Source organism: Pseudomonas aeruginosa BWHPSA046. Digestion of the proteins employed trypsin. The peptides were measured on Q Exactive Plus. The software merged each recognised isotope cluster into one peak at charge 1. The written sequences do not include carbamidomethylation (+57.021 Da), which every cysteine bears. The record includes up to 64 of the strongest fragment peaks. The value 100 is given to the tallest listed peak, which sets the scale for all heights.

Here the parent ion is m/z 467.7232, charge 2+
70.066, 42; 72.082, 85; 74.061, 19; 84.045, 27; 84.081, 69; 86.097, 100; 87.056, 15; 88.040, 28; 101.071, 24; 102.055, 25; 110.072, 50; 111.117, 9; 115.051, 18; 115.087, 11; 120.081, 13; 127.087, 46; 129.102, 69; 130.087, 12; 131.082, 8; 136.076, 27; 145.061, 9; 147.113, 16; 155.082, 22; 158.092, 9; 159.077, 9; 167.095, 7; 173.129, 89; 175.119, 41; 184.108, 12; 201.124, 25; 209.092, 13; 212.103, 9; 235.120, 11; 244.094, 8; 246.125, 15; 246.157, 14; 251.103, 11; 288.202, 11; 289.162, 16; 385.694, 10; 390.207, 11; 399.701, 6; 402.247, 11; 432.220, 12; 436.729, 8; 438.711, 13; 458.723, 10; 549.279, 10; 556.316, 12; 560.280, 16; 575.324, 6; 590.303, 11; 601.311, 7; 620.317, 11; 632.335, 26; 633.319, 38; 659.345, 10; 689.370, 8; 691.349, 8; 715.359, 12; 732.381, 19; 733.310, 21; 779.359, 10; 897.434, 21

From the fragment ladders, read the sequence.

Precursor m/z 467.7232, charge 2+, neutral mass 933.432 Da.

Here is the y series, read from the C-terminus and starting from water plus a proton (19.018):
y1 175.119: +156.101 = R
y(n) 289.162: +114.043 = maybe N, or G + G
y(n) 402.247: +113.085 = L/I
y(n) 549.279: +147.032 = M(+15.99)
y(n) 620.317: +71.038 = A
y(n) 691.349: +71.032 = A
Between the last y ion and the whole peptide (MH+): 243.09 = a gap that may be D + Q, or E + N, or G + W (this step gives no order)

b ions, from the N-terminus, starting at a proton (1.007):
b(n) 115.051: +114.044 = maybe N, or G + G
b(n) 244.094: +129.043 = E

Combined: <114.044>EAAM(ox)L<114.043>R. These steps give only the mass of each gap. Read L as L or I.

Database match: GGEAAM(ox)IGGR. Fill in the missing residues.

Gap 114.044 -> GG (114.043)
Gap 114.043 -> GG (114.043)
Total: 933.434 Da calculated, 933.432 Da from the precursor.

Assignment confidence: 0.99
Peak identities:
175.12 y1
289.16 y3
402.25 y4
549.28 y5
620.32 y6
691.35 y7
115.05 b2
244.09 b3
158.09 y1-17
87.06 a2
458.72 precursor-18^2
84.05 imm E-18
86.10 imm L/I
102.06 imm E